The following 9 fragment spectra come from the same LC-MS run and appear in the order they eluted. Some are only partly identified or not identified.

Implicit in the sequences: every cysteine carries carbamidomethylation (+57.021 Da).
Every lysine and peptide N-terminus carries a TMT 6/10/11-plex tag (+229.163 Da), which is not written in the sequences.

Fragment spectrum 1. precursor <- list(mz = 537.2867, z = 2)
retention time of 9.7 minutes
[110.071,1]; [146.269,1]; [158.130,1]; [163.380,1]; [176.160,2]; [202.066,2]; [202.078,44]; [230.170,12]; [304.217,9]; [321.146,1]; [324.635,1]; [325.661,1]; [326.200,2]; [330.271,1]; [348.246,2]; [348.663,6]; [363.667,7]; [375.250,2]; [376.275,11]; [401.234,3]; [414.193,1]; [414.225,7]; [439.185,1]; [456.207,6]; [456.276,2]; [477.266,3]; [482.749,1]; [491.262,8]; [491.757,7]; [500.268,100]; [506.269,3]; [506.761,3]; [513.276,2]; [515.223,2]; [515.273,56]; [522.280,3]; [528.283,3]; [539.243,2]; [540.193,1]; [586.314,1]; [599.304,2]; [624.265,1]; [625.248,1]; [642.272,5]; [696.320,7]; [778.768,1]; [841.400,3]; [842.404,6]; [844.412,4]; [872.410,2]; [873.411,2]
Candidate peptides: unidentified

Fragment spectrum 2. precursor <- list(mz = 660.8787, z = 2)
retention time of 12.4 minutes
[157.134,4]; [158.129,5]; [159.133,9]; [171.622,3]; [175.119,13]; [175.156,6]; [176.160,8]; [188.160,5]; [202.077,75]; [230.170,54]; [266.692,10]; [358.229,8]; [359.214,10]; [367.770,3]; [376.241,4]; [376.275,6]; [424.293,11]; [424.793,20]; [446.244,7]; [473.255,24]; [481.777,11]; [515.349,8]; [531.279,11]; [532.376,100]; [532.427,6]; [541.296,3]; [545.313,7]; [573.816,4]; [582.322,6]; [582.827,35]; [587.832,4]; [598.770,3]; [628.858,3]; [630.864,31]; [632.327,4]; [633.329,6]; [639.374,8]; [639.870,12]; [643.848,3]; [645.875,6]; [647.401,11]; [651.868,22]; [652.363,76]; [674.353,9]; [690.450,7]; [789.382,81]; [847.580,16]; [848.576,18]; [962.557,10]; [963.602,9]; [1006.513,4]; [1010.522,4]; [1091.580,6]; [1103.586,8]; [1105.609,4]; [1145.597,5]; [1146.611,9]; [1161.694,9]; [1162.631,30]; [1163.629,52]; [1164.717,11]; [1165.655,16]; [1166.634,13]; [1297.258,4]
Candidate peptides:
- ESVEDKR (prob. 75%)
Peaks accounted for: y1+ = 175.119, intact tag = 230.170, b1+ = 359.214, b2+ = 446.244, y6++ = 481.777, y2-NH3+ = 515.349, y2+ = 532.376, b3+ = 545.313, b6++ = 573.816, y3+ = 647.401, precursor-H2O++ = 651.868, precursor-NH3++ = 652.363, b4+ = 674.353, b5+ = 789.382, y6+ = 962.557

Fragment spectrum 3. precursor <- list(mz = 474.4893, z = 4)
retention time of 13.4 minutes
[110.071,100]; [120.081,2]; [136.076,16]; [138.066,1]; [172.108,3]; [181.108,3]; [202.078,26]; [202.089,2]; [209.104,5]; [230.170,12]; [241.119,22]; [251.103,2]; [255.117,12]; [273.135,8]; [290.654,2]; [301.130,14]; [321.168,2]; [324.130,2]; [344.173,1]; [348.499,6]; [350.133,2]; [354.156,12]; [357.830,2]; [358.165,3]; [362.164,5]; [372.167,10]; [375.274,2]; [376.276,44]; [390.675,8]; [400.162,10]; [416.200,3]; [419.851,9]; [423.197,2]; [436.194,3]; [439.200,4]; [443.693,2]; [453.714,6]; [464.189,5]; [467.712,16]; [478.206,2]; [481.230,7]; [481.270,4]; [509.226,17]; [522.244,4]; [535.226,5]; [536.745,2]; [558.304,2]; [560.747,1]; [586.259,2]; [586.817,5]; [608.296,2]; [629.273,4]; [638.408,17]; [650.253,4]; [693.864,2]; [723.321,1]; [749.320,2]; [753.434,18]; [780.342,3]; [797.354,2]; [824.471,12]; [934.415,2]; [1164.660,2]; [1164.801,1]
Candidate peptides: unidentified

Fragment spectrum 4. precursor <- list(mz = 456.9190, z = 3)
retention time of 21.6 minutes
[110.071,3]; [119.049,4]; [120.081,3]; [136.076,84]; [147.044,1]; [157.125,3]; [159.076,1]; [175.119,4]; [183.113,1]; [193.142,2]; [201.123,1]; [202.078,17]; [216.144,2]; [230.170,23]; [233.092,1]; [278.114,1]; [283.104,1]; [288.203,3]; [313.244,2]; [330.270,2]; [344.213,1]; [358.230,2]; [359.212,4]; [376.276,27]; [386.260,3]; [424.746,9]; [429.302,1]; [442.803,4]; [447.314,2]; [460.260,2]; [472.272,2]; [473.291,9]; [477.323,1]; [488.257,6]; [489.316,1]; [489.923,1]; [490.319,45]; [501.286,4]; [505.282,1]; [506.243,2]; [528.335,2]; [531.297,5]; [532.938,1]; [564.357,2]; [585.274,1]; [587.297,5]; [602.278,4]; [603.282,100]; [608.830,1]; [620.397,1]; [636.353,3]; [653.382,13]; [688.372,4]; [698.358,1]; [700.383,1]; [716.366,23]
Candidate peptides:
- EEDIYNK (prob. 95%)
Formula: C55[13C]8H99N11[15N]2O20 | Bond coverage: 6 of 6 | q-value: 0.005
Peaks accounted for: Y immonium = 136.076, intact tag = 230.170, int. YN = 278.114, b1+ = 359.212, y1+ = 376.276, a2+ = 460.260, y2-NH3+ = 473.291, b2+ = 488.257, y2+ = 490.319, b3-H2O+ = 585.274, b3+ = 603.282, y3-NH3+ = 636.353, y3+ = 653.382, a4+ = 688.372, b4-H2O+ = 698.358, b4+ = 716.366

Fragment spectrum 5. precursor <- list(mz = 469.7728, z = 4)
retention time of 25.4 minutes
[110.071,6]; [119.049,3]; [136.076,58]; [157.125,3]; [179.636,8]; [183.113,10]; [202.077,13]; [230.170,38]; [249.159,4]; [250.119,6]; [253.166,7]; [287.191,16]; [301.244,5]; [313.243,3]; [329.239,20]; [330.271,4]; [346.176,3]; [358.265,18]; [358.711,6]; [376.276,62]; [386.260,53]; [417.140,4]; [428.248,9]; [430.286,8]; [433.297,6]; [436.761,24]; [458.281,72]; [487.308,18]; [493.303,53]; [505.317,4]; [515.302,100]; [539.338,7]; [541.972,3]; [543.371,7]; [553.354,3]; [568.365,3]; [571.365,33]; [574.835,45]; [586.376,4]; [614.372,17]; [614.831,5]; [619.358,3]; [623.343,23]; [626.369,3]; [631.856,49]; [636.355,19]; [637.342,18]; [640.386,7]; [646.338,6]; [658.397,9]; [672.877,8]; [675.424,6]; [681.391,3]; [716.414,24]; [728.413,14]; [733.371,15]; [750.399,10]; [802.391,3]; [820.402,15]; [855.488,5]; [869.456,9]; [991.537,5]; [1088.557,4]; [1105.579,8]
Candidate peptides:
- GVEVNYIRPNEK (prob. 99%)
Formula: C78[13C]8H140N20[15N]2O24 | Bond coverage: 11 of 11 | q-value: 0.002
Peaks accounted for: Y immonium = 136.076, intact tag = 230.170, y2++ = 253.166, b1+ = 287.191, a2+ = 358.265, y4++ = 358.711, y1+ = 376.276, b2+ = 386.260, y5-NH3++ = 428.248, y5++ = 436.761, a3+ = 487.308, y6++ = 493.303, y2+ = 505.317, b3+ = 515.302, y7++ = 574.835, a4+ = 586.376, b4+ = 614.372, y3+ = 619.358, y8-NH3++ = 623.343, y8++ = 631.856, y9-NH3++ = 672.877, y9++ = 681.391, y4+ = 716.414, b5+ = 728.413, y5-NH3+ = 855.488

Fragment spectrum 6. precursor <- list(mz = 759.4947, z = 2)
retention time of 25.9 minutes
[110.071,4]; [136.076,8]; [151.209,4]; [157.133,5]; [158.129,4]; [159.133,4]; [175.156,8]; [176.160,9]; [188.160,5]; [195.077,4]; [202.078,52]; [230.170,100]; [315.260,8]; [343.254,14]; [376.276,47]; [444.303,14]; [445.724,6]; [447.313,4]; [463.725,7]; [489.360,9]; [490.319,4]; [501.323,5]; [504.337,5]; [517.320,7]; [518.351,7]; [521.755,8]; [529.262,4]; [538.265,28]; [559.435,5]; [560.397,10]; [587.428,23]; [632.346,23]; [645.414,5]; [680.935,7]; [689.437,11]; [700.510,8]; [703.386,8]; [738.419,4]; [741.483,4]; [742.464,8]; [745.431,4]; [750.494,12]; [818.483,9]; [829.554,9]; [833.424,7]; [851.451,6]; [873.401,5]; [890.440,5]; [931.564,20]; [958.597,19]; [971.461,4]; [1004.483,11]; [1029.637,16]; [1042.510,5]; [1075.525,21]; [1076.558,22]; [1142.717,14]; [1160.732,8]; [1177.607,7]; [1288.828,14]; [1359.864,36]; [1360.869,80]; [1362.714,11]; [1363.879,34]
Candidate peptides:
- KIEEALK (prob. 85%)
- KLEEAIK (prob. 5%)
The sequence fits with Ile and with Leu.
Formula: C61[13C]12H127N12[15N]3O18 | Bond coverage: 6 of 6 | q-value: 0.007
Peaks accounted for for the leading candidate: intact tag = 230.170, y1+ = 376.276, y2+ = 489.360, a1+ = 559.435, y3+ = 560.397, b1+ = 587.428, y4+ = 689.437, b2+ = 700.510, precursor-H2O++ = 750.494, y5+ = 818.483, b3+ = 829.554, y6+ = 931.564, b4+ = 958.597, b5+ = 1029.637, b6+ = 1142.717

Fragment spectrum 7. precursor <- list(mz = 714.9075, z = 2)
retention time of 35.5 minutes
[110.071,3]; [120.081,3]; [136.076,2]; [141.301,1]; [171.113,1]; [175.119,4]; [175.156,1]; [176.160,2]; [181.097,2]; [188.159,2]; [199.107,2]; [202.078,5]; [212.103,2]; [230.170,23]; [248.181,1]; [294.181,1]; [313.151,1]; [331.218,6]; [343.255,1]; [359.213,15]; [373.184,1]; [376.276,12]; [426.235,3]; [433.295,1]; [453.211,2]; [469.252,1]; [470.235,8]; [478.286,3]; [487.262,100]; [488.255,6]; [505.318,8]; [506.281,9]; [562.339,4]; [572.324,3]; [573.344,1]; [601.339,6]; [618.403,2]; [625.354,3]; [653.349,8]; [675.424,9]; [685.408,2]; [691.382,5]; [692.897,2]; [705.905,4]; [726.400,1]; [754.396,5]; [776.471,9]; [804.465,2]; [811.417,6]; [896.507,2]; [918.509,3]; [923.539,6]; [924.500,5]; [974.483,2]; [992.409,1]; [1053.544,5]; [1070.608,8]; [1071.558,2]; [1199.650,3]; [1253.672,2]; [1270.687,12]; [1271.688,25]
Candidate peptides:
- EFFTGIEK (prob. 95%)
Formula: C62[13C]8H107N11[15N]2O18 | Bond coverage: 7 of 7 | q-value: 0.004
Peaks accounted for: F immonium = 120.081, intact tag = 230.170, a1+ = 331.218, b1+ = 359.213, y1+ = 376.276, int. FFTG = 453.211, a2+ = 478.286, y2+ = 505.318, b2+ = 506.281, y3+ = 618.403, a3+ = 625.354, b3+ = 653.349, y4+ = 675.424, precursor-H2O++ = 705.905, a4+ = 726.400, b4+ = 754.396, y5+ = 776.471, b5+ = 811.417, a6+ = 896.507, y6+ = 923.539, b6+ = 924.500, b7+ = 1053.544, y7+ = 1070.608

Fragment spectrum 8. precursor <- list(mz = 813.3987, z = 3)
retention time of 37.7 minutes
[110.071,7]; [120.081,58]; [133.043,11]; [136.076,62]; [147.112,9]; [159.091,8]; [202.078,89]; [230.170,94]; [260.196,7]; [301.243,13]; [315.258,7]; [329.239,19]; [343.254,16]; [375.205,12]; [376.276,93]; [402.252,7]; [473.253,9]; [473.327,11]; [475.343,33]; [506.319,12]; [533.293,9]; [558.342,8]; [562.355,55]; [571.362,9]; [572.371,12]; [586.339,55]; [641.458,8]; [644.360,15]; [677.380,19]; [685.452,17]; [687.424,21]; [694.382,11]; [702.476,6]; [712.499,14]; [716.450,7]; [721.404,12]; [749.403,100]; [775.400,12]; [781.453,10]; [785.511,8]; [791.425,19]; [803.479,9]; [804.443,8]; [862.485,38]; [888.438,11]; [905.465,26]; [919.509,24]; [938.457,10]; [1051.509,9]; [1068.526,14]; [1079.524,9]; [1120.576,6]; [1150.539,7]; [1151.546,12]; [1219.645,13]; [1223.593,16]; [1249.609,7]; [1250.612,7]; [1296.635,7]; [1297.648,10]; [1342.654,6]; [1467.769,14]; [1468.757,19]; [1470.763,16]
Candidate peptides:
- ENLYIGCSGFYNNDWK (prob. 99%)
Formula: C105[13C]8H162N24[15N]2O32S | Bond coverage: 12 of 15 | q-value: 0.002
Peaks accounted for: F immonium = 120.081, C(cam) immonium = 133.043, Y immonium = 136.076, W immonium = 159.091, intact tag = 230.170, y1+ = 376.276, b2+ = 473.253, a3+ = 558.342, y2+ = 562.355, b3+ = 586.339, y3+ = 677.380, a4+ = 721.404, b4+ = 749.403, y4+ = 791.425, b5+ = 862.485, y5-NH3+ = 888.438, y5+ = 905.465, b6+ = 919.509, y6-NH3+ = 1051.509, y6+ = 1068.526, b9+ = 1223.593

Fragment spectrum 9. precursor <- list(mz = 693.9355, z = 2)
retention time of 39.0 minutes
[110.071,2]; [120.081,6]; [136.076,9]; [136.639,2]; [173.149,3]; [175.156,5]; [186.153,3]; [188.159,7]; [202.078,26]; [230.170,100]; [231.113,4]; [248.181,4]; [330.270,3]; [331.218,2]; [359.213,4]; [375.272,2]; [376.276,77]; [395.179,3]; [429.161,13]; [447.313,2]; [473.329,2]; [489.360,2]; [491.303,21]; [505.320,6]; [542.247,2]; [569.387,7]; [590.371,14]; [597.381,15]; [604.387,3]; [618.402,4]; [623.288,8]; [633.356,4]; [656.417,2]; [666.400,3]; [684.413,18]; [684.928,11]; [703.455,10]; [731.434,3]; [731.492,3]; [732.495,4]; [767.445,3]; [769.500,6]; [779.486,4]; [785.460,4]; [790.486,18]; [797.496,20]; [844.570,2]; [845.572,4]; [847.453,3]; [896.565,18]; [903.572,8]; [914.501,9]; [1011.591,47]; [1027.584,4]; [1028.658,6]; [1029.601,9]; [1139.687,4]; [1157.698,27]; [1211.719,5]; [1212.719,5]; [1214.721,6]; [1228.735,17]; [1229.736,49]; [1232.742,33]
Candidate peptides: unidentified

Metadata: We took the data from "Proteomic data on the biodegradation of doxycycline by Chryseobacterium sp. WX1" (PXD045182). Derived from Chryseobacterium sp. P567. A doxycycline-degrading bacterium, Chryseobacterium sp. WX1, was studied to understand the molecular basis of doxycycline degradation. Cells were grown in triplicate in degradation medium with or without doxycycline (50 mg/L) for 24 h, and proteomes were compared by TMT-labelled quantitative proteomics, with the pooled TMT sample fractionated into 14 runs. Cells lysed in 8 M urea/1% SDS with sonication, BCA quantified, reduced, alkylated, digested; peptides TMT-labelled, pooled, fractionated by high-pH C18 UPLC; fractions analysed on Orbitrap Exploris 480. Sample details: strain: WX1; material: cells; time: 24 h; medium: doxycycline degradation medium. Proteins were subjected to digestion with trypsin. Setup: Orbitrap Exploris 480, HCD.